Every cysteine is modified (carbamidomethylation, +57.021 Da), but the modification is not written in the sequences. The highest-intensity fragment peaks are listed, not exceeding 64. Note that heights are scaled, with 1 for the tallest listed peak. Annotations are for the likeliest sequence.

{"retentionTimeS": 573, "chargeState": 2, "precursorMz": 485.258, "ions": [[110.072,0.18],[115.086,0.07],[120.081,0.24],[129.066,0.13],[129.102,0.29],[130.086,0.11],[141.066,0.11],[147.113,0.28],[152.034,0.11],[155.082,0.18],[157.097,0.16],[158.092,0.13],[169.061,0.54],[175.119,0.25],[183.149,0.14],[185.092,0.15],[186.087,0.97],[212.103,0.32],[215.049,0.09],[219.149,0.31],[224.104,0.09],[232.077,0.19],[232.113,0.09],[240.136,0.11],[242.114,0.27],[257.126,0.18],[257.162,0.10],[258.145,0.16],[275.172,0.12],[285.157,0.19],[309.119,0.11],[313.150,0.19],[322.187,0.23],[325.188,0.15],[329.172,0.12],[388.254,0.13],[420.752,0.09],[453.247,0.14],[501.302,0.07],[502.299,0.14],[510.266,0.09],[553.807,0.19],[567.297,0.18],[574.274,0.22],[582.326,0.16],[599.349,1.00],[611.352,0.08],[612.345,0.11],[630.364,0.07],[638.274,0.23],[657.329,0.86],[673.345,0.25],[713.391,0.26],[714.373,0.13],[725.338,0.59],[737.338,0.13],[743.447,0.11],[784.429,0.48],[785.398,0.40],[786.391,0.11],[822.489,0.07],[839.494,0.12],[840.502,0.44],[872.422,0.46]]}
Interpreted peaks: 599.349 is y5; 186.087 is b2; 169.061 is b2-NH3; 784.429 is y7; 129.102 is y1-H2O; 147.113 is y1; 713.391 is y6; 257.126 is b3; 582.326 is y5-NH3; 258.145 is y2-NH3; 325.188 is internal-PNL; 453.247 is internal-PNLQ; 502.299 is y4; 158.092 is a2; 388.254 is y3; 275.172 is y2; 130.086 is y1-NH3; 257.162 is y2-H2O
Leading candidate: GQANPNLQK (prob. 99%)
PTMs: none; Theoretical neutral mass: 968.5039 Da; Share of listed intensity explained: 37%; Cleavages seen: 7 of 8; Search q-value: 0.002; Specificity: one end was not made by the enzyme; Order not fixed by the main ion series: G1-Q2

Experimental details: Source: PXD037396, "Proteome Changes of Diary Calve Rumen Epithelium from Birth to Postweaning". The sample comes from Bos taurus. The sample: strain: Holstein; material: rumen epithelium. For digestion, trypsin was used. Instrument: Q Exactive HF, HCD.